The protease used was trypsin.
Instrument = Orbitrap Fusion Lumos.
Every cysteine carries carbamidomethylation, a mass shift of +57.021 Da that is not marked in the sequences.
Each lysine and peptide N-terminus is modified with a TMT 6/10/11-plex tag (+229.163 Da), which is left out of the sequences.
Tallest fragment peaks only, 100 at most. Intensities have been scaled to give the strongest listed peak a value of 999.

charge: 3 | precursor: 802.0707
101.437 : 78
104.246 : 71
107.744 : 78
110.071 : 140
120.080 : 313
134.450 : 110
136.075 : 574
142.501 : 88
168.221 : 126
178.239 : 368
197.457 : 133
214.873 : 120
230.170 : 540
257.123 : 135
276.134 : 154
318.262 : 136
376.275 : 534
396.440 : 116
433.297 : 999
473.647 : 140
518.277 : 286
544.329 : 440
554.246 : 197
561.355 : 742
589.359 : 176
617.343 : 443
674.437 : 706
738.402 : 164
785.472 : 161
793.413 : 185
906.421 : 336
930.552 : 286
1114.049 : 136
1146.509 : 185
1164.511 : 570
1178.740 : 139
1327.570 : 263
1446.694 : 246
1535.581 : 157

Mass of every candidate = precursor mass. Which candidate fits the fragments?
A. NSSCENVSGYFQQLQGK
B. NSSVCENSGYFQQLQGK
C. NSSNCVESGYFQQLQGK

NSSVCENSGYFQQLQGK, listed as B. Matched b and y fragment ions: 8 for A, 10 for B and 8 for C.

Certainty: high
Marked peaks: imm. F (120.08); imm. Y (136.08); whole tag (230.17); internal QQ (257.12); internal FQ (276.13); y1+ (376.28); y2+ (433.30); b3+ (518.28); y3-NH3+ (544.33); y3+ (561.36); b4+ (617.34); y4+ (674.44); y5-NH3+ (785.47); b6+ (906.42); y6+ (930.55); b9-H2O+ (1146.51); b9+ (1164.51); b10+ (1327.57)